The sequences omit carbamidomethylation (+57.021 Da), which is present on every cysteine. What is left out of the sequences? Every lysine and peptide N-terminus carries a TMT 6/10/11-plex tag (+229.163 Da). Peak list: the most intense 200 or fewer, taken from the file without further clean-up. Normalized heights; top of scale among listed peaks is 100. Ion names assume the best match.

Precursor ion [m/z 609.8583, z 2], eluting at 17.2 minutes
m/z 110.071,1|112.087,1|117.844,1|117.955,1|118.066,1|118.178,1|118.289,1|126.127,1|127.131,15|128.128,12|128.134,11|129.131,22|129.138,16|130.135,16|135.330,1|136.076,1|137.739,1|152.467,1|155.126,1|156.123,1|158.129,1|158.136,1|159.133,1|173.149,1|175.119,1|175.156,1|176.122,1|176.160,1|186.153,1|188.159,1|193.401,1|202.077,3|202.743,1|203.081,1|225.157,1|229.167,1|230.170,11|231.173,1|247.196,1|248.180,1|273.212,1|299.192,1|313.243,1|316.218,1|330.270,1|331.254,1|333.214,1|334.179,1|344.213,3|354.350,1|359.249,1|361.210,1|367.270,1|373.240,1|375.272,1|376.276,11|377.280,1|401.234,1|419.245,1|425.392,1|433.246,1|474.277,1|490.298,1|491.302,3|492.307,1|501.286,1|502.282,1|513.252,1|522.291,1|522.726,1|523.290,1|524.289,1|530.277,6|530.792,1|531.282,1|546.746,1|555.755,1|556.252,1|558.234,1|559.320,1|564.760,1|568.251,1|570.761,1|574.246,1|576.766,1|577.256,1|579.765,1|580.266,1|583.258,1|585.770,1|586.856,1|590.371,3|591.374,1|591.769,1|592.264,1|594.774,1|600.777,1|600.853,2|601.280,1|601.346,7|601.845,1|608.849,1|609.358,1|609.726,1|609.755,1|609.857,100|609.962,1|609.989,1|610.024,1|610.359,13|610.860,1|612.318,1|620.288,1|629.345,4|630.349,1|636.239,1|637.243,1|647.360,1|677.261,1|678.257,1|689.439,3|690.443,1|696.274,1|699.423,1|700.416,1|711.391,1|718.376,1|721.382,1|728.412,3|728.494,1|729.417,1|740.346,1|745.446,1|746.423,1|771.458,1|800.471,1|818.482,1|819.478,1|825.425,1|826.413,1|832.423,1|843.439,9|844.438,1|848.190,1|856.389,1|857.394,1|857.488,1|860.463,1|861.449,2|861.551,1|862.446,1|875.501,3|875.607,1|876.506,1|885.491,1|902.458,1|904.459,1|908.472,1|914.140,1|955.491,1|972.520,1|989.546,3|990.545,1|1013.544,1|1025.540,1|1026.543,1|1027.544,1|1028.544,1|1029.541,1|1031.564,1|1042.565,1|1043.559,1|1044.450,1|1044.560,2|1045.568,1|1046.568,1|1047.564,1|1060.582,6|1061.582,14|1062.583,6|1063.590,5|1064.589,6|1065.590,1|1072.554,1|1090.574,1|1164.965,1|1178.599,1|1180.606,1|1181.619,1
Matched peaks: y1 +K (376.28), y2 +D (491.30), y3 +V (590.37), y4 +V (689.44), y5 +E (818.48), y6 +G (875.50), b1 +N (344.21), b2 +G (401.23), b3 +E (530.28), b4 +V (629.35), b5 +V (728.41), b6 +D (843.44), y1-NH3 (359.25), y2-NH3 (474.28), y5-H2O (800.47), y6-H2O (857.49), b3-NH3 (513.25), b4-NH3 (612.32), b5-NH3 (711.39), b6-H2O (825.43), b6-NH3 (826.41), a1 (316.22), a2 (373.24), a3 (502.28), a5 (700.42), parent-H2O(2+) (600.85), parent-NH3(2+) (601.35), parent(2+) (609.86), tag ion (230.17), reporter (126.13), reporter (127.13), reporter (128.13), reporter (128.13), reporter (129.13), reporter (129.14), reporter (130.14), tag ion 13C (231.17), y1 13C (377.28), y2 13C (492.31), b3 13C (531.28), y3 13C (591.37), parent-NH3(2+) 13C (601.85), b4 13C (630.35), y4 13C (690.44), b5 13C (729.42), y5 13C (819.48), b6 13C (844.44), y6 13C (876.51)
Call: NGEVVDK [near certain]
Mods: only the fixed ones | Elemental formula: C47[13C]8H93N11[15N]2O17 | Theoretical neutral mass: 1217.7021 Da | Explained intensity: 74% | Neutral mass: 1217.702 Da | Order taken from the database: none

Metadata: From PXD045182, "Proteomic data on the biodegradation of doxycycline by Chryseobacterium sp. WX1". The sample was obtained from Chryseobacterium sp. P567. A doxycycline-degrading bacterium, Chryseobacterium sp. WX1, was studied to understand the molecular basis of doxycycline degradation. Cells were grown in triplicate in degradation medium with or without doxycycline (50 mg/L) for 24 h, and proteomes were compared by TMT-labelled quantitative proteomics, with the pooled TMT sample fractionated into 14 runs. The sample: strain: WX1; material: cells; time: 24 h; medium: doxycycline degradation medium. Protein digestion was performed with trypsin. Instrument and fragmentation method: Orbitrap Exploris 480, HCD.